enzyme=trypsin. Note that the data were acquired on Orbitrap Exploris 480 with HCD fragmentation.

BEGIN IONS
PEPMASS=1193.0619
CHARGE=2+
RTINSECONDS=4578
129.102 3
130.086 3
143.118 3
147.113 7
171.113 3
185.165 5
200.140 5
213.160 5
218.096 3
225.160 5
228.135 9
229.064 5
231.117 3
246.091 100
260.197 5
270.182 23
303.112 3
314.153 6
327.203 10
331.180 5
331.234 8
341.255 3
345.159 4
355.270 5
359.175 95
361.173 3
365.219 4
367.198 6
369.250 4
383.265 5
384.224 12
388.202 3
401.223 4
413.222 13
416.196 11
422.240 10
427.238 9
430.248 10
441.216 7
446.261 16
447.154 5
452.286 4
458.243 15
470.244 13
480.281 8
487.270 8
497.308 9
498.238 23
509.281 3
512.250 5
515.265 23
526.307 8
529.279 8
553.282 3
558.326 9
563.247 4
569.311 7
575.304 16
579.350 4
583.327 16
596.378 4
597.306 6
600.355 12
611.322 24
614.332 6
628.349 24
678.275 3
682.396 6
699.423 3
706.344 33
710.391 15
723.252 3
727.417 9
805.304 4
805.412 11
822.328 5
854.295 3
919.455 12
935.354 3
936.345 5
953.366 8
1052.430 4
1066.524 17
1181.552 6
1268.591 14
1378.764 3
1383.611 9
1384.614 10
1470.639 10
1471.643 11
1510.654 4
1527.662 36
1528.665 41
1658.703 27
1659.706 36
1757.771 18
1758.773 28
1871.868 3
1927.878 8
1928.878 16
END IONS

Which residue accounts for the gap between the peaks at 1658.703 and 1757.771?
The residue matching the gap of 99.068 is valine (V), residue mass 99.068.

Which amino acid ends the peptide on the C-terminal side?
Lysine, symbol K.

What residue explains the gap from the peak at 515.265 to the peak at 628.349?
The gap is 113.084, which matches leucine or isoleucine (L/I), residue mass 113.084.

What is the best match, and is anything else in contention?
MNLVGIVMGSDSDFNVMEDAIK
Probability correct: 0.98

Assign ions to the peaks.
147.113 is y1; 260.197 is y2; 331.234 is y3; 446.261 is y4; 575.304 is y5; 706.344 is y6; 805.412 is y7; 919.455 is y8; 1066.524 is y9; 1181.552 is y10; 1268.591 is y11; 1383.611 is y12; 1470.639 is y13; 1527.662 is y14; 1658.703 is y15; 1757.771 is y16; 1927.878 is y18; 246.091 is b2; 359.175 is b3; 458.243 is b4; 515.265 is b5; 628.349 is b6; 727.417 is b7; 129.102 is y1-H2O; 130.086 is y1-NH3; 229.064 is b2-NH3; 441.216 is b4-NH3; 498.238 is b5-NH3; 611.322 is b6-NH3; 710.391 is b7-NH3; 218.096 is a2; 331.180 is a3; 430.248 is a4; 487.270 is a5; 600.355 is a6; 699.423 is a7; 143.118 is int GI-CO; 171.113 is int GI; 185.165 is int LV-CO; 200.140 is int NL-CO; 213.160 is int LV; 228.135 is int NL; 231.117 is int VM; 270.182 is int LVG; 327.203 is int NLV; 345.159 is int NVM; 369.250 is int VGIV; 383.265 is int LVGI; 384.224 is int NLVG; 401.223 is int GIVM; 447.154 is int MEDA; 1384.614 is y12 M+1; 1471.643 is y13 M+1; 1528.665 is y14 M+1; 1659.706 is y15 M+1; 1758.773 is y16 M+1; 1928.878 is y18 M+1

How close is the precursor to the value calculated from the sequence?
theoretical_mz=1193.0604; error=+1.3 ppm.

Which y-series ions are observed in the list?
y1, y2, y3, y4, y5, y6, y7, y8, y9, y10, y11, y12, y13, y14, y15, y16 and y18.